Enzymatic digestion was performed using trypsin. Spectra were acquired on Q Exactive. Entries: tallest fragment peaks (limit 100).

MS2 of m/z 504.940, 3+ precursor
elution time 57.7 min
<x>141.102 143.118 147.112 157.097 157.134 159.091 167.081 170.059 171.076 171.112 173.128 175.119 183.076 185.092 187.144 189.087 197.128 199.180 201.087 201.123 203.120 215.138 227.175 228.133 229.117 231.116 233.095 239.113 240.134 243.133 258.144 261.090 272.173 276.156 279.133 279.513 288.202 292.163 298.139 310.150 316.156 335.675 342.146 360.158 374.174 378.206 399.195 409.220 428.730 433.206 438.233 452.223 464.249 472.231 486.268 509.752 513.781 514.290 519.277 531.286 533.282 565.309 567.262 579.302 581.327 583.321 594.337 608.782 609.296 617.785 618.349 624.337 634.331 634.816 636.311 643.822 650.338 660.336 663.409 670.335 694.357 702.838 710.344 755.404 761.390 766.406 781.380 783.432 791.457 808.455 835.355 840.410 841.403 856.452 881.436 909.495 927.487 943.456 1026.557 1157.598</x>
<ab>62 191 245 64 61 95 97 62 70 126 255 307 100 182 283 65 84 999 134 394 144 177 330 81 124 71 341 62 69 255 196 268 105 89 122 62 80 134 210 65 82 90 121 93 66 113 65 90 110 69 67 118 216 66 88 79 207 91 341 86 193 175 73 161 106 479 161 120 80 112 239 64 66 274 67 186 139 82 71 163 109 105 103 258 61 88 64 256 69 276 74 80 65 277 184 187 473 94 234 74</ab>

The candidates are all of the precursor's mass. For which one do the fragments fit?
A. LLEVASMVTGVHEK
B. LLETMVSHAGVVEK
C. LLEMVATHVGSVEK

Pick C, LLEMVATHVGSVEK. Count the b and y ions that match: 7 for A, 6 for B and 16 for C.

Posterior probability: 99%
Annotated peaks:
y1	147.112
a2	199.180
b2	227.175
y2-H2O	258.144
y2	276.156
int. ATH	310.150
int. EMV-H2O	342.146
int. EMV	360.158
int. LEM	374.174
y7++	378.206
int. VATH	409.220
y8++	428.730
y9++	464.249
y10++	513.781
y5	519.277
y11++	579.302
y6	618.349
y12-H2O++	634.816
y12++	643.822
y7	755.404
y8	856.452
y9	927.487
y10	1026.557
y11	1157.598